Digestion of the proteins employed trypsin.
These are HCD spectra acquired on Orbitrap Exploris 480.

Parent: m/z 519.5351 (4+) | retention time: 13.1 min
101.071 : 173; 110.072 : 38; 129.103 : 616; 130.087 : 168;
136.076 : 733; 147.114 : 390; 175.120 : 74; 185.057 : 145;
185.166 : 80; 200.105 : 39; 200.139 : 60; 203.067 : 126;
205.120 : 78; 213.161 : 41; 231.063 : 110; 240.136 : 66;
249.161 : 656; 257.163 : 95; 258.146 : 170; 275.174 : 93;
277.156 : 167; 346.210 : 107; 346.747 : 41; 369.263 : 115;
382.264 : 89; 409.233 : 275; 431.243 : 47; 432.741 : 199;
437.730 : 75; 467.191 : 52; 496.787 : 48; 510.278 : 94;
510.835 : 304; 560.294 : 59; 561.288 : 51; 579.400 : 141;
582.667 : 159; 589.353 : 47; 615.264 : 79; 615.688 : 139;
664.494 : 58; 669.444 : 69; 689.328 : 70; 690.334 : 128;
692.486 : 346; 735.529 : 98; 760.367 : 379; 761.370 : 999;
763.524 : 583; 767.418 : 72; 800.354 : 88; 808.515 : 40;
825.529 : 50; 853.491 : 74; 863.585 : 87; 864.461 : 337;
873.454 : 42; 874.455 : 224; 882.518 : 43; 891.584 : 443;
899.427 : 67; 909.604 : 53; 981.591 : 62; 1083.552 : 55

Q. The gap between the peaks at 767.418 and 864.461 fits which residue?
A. Delta = 97.043; match: proline (P) (residue mass 97.053).

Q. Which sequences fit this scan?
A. DDVERGQVLAKPGSITPHR
Estimated confidence: almost certain, 99%
Next best: none

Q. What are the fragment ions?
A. y8 864.461; y3 409.233; y8++ 432.741; imm Q 101.071; y16+++ 582.667; y17+++ 615.688; a2 203.067; b2 231.063; y4 510.278; b7 800.354; b5 615.264; y3++ 205.120; y1 175.120; y7 767.418; b8 899.427; b10 1083.552; y9++ 496.787; b17-H2O++ 873.454; imm H 110.072
Likely co-fragmented peptide: VIRPILAQK, 2+, precursor 519.35. Ions: y1 147.114; b2 213.161; y2 275.174; y3 346.210; b3 369.263; b5 579.400; b6 692.486; b7 763.524; y7 825.529; b8 891.584